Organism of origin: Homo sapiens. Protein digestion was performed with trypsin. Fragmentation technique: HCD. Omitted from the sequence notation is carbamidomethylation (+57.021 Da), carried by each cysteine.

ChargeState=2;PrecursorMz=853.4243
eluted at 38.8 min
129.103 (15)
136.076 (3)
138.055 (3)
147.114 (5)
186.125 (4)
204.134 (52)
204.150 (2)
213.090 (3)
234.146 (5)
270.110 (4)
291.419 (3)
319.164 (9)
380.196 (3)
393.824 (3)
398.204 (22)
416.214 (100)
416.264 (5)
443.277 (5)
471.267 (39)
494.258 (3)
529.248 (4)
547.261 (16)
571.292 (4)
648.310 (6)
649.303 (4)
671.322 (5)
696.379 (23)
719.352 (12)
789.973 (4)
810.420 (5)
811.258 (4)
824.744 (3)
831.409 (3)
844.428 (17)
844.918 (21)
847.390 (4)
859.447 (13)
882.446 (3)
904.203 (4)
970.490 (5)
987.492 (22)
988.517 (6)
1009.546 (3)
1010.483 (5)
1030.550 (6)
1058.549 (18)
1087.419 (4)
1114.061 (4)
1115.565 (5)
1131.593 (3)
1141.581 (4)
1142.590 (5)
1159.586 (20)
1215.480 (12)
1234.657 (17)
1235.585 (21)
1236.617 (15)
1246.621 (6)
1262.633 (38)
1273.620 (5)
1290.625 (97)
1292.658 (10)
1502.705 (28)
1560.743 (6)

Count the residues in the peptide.
Its length is 15 residues.

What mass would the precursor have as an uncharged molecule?
Evaluating 2 × (m/z − 1.00728) gives 1704.834 Da.

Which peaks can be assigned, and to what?
147.11  y1 +K
204.13  y2 +G
319.16  y3 +D
416.21  y4 +P
547.26  y5 +M
648.31  y6 +T
719.35  y7 +A
847.39  y8 +Q
1235.59  y11 +PQY
471.27  b4
696.38  b6 +PQ
859.45  b7 +Y
987.49  b8 +Q
494.26  b8(2+)
1058.55  b9 +A
1159.59  b10 +T
1290.63  b11 +M
1502.71  b13 +PD
129.10  y1-H2O
186.13  y2-H2O
398.20  y4-H2O
529.25  y5-H2O
970.49  b8-NH3
1141.58  b10-H2O
571.29  b10-H2O(2+)
1273.62  b11-NH3
443.28  a4
1030.55  a9
1131.59  a10
1262.63  a11
844.43  p-H2O(2+)
844.92  p-NH3(2+)
270.11  int. PDG
136.08  immonium Y
1142.59  b10-H2O isotope

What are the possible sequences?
{"RNSLPQYQATMPDGK": "almost certain"}

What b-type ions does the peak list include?
b4, b6, b7, b8, b9, b10, b11 and b13.

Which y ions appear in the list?
y1, y2, y3, y4, y5, y6, y7, y8 and y11.

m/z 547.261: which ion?
m/z 547.261 = y5; the last 5 residues (MPDGK), charge 1+.

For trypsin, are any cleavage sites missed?
1; cleavage was missed after R1.